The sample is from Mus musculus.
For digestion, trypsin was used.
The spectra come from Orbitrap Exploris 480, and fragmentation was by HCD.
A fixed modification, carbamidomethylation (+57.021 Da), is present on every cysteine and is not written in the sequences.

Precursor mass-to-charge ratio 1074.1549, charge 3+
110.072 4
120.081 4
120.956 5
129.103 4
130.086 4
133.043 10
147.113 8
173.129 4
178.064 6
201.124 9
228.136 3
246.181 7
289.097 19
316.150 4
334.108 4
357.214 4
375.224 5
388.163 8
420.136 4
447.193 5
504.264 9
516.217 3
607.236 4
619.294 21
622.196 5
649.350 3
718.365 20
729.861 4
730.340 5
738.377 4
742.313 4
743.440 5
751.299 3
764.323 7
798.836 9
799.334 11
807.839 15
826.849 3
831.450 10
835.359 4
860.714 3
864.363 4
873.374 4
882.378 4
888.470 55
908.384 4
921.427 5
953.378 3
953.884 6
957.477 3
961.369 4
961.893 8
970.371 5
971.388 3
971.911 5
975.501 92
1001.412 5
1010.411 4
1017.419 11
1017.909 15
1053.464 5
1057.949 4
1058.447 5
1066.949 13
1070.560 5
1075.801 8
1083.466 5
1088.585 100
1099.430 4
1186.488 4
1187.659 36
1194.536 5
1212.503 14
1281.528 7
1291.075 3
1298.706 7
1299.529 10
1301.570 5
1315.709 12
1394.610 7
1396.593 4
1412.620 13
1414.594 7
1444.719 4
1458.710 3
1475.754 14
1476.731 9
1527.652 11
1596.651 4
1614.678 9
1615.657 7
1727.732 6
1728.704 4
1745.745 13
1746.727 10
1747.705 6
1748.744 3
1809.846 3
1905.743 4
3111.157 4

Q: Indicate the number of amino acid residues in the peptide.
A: 28 amino acid residues.

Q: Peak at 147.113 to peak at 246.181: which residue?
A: That is a gap of 99.068, so it matches valine (V) (residue mass 99.068).

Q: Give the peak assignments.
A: 147.113 = y1 +K, 246.181 = y2 +V, 375.224 = y3 +E, 504.264 = y4 +E, 619.294 = y5 +D, 718.365 = y6 +V, 831.450 = y7 +L, 888.470 = y8 +G, 975.501 = y9 +S, 1088.585 = y10 +L, 1187.659 = y11 +V, 1315.709 = y12 +Q, 1475.754 = y13 +C, 738.377 = y13^2+, 201.124 = b2 +IS, 447.193 = b4 +MD, 970.371 = b8, 1083.466 = b9 +L, 1212.503 = b10 +E, 1299.529 = b11 +S, 1412.620 = b12 +I, 1527.652 = b13 +D, 764.323 = b13^2+, 1614.678 = b14 +S, 807.839 = b14^2+, 1745.745 = b15 +M, 873.374 = b15^2+, 1905.743 = b16 +C, 953.378 = b16^2+, 1017.419 = b17^2+ +Q, 1066.949 = b18^2+ +V, 1301.570 = b23^2+, 129.103 = y1-H2O, 130.086 = y1-NH3, 357.214 = y3-H2O, 957.477 = y9-H2O, 1070.560 = y10-H2O, 1298.706 = y12-NH3, 649.350 = y12-H2O^2+, 1458.710 = y13-NH3, 729.861 = y13-NH3^2+, 1281.528 = b11-H2O, 1394.610 = b12-H2O, 1596.651 = b14-H2O, 798.836 = b14-H2O^2+, 1727.732 = b15-H2O, 864.363 = b15-H2O^2+, 1057.949 = b18-H2O^2+, 1058.447 = b18-NH3^2+, 1186.488 = b21-H2O^2+, 1414.594 = b25-H2O^2+, 173.129 = a2, 228.136 = int. QV, 289.097 = int. CQ, 316.150 = int. SID, 334.108 = int. SMD, 388.163 = int. CQV, 420.136 = int. MCQ, 110.072 = immonium H, 133.043 = immonium C(cam), 799.334 = b14-H2O^2+ iso1, 953.884 = b16^2+ iso1

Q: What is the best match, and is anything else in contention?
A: ISMDCPEHLESIDSMCQVLSGLVDEEVK
How sure: 99%

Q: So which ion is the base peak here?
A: At m/z 1088.585: y10, corresponding to the last 10 residues (LSGLVDEEVK), charge 1+.

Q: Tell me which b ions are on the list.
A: b2, b4, b8, b9, b10, b11, b12, b13, b14, b15, b16, b17, b18 and b23.